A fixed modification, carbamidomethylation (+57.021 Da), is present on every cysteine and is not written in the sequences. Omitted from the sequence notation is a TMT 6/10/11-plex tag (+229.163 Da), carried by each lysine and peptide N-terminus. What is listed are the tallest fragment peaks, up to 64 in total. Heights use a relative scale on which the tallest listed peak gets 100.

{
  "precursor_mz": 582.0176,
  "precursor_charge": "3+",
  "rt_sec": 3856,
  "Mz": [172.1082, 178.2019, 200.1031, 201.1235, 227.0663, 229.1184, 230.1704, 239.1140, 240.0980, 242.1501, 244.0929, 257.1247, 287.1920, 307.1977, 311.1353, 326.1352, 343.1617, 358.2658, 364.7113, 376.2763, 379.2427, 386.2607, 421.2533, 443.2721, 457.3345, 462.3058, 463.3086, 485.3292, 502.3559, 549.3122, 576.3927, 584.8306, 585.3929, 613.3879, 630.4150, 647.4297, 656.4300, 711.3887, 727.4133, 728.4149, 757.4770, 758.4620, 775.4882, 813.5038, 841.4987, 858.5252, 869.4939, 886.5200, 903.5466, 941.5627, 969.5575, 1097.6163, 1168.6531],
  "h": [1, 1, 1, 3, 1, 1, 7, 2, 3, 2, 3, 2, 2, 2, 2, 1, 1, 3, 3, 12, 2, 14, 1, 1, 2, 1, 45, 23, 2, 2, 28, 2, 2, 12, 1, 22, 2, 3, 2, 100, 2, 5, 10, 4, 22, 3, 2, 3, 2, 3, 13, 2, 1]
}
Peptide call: GVVQDLQQAISK, probability 0.99
Modifications: only the fixed ones
Molecular formula: C71[13C]8H136N18[15N]2O23
Monoisotopic mass: 1743.0296 Da
Bonds covered: 11 of 11
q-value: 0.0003
Protein's organism: Mus musculus
Observed mass: 1743.031 Da
Fragment annotation:
728.41	b5+
463.31	y2+
576.39	y3+
485.33	b3+
841.50	b6+
647.43	y4+
386.26	b2+
969.56	b7+
613.39	b4+
376.28	y1+
775.49	y5+
230.17	tag ion
758.46	y5-NH3+
813.50	a6+
711.39	b5-NH3+
244.09	int QD
358.27	a2+
201.12	int IS
886.52	y6-NH3+
941.56	a7+
257.12	int QQ
903.55	y6+
242.15	int LQ
457.33	a3+
287.19	b1+
757.48	y5-H2O+
379.24	y5-H2O++
1097.62	b8+
585.39	a4+
200.10	int QA
443.27	y6-H2O++
343.16	int VQD
229.12	int DL
1168.65	b9+
172.11	int QA-CO

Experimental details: Organism: Mus musculus. Digestion was done with trypsin. Mass spectrometer Orbitrap Fusion Lumos, fragmentation HCD.